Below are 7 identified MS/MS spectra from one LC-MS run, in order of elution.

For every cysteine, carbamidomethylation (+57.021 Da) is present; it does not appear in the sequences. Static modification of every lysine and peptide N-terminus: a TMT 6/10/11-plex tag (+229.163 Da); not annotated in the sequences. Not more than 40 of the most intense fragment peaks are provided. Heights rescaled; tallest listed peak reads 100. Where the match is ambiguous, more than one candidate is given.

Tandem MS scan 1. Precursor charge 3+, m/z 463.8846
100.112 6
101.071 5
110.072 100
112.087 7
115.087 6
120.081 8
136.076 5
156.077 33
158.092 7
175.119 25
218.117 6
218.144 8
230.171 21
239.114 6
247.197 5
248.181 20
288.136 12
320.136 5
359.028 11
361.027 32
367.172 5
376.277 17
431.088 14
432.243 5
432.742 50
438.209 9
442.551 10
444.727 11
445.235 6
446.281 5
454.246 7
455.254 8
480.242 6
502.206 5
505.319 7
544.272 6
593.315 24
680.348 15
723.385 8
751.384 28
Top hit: TFDSAHAQM[Oxidation]H
Assignment confidence: 99%
Precursor mass error: -1.9 ppm
Peak annotations: 101.07 immonium Q; 110.07 immonium H; 120.08 immonium F; 156.08 y_1; 230.17 whole tag; 239.11 y_2-CH4SO; 288.14 y_5-CH4SO++; 320.14 y_5++; 367.17 y_3-CH4SO; 438.21 y_4-CH4SO; 442.55 precursor-CH4SO+++; 444.73 b_6++; 480.24 b_7++; 502.21 y_4; 544.27 b_8++; 593.32 b_3; 680.35 b_4; 723.39 a_5; 751.38 b_5

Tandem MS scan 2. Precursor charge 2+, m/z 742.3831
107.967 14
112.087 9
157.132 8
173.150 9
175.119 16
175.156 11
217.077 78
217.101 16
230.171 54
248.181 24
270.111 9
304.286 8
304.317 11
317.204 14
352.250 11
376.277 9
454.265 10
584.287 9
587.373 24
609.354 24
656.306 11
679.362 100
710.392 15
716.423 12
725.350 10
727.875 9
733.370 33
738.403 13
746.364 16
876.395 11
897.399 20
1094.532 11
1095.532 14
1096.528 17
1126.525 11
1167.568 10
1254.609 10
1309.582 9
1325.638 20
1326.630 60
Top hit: SHYEEGPGK with a sodium ion in place of a proton (+21.982 Da); the site is not settled
Assignment confidence: 90%
Peak annotations: 230.17 whole tag; 317.20 b_1; 376.28 y_1; 454.27 b_2; 584.29 y_8++; 587.37 y_4; 733.37 precursor-H2O++; 738.40 y_5; 746.36 b_4; 897.40 b_5; 1167.57 y_8

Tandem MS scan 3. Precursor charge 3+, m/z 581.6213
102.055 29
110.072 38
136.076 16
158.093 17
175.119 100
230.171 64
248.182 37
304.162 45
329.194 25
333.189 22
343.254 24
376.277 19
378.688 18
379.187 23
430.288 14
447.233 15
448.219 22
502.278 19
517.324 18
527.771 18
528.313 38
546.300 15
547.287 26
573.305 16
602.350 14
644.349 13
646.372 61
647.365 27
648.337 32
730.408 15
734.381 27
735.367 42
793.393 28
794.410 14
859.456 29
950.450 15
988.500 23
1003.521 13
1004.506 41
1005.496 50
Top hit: LSSEM[Oxidation]NTSTVN[Deamidated]SAR
Assignment confidence: 95%
Precursor mass error: +3.7 ppm
Peak annotations: 102.06 immonium E; 158.09 y_1-NH3; 175.12 y_1; 230.17 whole tag; 333.19 y_3; 343.25 b_1; 430.29 b_2; 448.22 y_4; 517.32 b_3; 547.29 y_5; 646.37 b_4; 648.34 y_6; 735.37 y_7; 793.39 b_5; 950.45 y_9

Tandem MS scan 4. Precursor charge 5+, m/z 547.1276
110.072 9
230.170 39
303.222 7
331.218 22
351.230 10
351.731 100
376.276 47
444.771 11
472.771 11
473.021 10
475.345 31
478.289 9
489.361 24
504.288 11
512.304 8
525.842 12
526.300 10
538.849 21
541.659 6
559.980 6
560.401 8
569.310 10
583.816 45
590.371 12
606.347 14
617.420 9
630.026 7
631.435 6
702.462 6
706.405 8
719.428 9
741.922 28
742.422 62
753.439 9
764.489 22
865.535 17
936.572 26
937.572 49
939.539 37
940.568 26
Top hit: EKPQQHNFTHPLLAAALK selected as M+1
Assignment confidence: 85%
Peak annotations: 110.07 immonium H; 230.17 whole tag; 331.22 a_1; 376.28 y_1; 489.36 y_2; 560.40 y_3; 569.31 b_10+++; 631.44 y_4

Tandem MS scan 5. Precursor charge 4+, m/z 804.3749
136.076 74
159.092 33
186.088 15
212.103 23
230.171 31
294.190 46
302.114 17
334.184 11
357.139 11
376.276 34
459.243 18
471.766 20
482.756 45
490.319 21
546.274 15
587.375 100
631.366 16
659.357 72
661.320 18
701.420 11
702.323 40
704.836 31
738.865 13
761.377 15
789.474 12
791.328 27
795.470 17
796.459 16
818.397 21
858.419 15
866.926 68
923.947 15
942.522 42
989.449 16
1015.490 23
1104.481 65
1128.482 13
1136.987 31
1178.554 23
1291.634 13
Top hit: NDQDTWDYTNPNLSGQGDPGSNPNK with a sodium ion in place of a proton (+21.982 Da) (unlocalised)
Assignment confidence: 90%
Peak annotations: 136.08 immonium Y; 159.09 immonium W; 186.09 GQ internal; 212.10 NP internal; 230.17 whole tag; 294.19 y_3++; 302.11 WD internal; 376.28 y_1; 459.24 b_2; 471.77 y_7++; 490.32 y_2; 587.38 y_3; 661.32 y_11++; 701.42 y_4; 702.32 b_4; 704.84 y_12++; 761.38 y_13++; 818.40 y_14++; 858.42 y_15-NH3++; 866.93 y_15++; 923.95 y_16++; 942.52 y_7; 989.45 b_6; 1104.48 b_7

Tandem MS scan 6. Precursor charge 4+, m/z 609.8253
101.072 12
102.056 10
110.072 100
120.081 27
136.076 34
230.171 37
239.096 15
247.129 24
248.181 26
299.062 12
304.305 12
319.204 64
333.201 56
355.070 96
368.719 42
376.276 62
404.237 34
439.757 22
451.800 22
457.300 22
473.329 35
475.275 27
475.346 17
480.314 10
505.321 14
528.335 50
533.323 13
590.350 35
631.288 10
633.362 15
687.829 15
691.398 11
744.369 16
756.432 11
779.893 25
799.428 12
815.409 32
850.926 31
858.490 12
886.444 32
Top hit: VQAHAAAALINFTEDCPK with a sodium ion in place of a proton (+21.982 Da); the site is not settled
Assignment confidence: 90%
Peak annotations: 101.07 immonium Q; 110.07 immonium H; 120.08 immonium F; 230.17 whole tag; 333.20 b_4++; 368.72 b_5++; 376.28 y_1; 404.24 b_6++; 439.76 b_7++; 457.30 b_2; 473.33 y_2; 475.28 b_8++; 528.34 b_3; 631.29 y_8++; 633.36 y_3; 687.83 y_9++; 744.37 y_10++; 779.89 y_11++; 815.41 y_12++; 850.93 y_13++; 886.44 y_14++

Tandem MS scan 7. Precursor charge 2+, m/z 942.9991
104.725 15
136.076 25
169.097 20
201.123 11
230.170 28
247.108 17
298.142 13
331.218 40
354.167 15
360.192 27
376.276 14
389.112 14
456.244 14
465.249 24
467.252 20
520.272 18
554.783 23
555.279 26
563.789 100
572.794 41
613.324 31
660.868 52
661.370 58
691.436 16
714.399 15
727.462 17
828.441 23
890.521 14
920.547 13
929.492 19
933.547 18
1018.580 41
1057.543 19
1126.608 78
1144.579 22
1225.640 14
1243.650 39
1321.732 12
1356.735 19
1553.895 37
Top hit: LNQENTQSVIYTVF
Assignment confidence: 99%
Precursor mass error: +0.2 ppm
Peak annotations: 136.08 immonium Y; 230.17 whole tag; 714.40 b_4; 828.44 b_5; 929.49 b_6; 1057.54 b_7; 1144.58 b_8; 1225.64 b_9-H2O; 1243.65 b_9; 1356.74 b_10

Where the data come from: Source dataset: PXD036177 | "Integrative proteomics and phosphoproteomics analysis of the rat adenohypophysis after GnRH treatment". This one is from Rattus norvegicus. Sample conditions: material: adenohypophysis; multiplexed conditions: negative control and GnRH (gonadorelin) treated. The protease here was trypsin. Mass spectrometer: Q Exactive HF. Fragmentation method: HCD.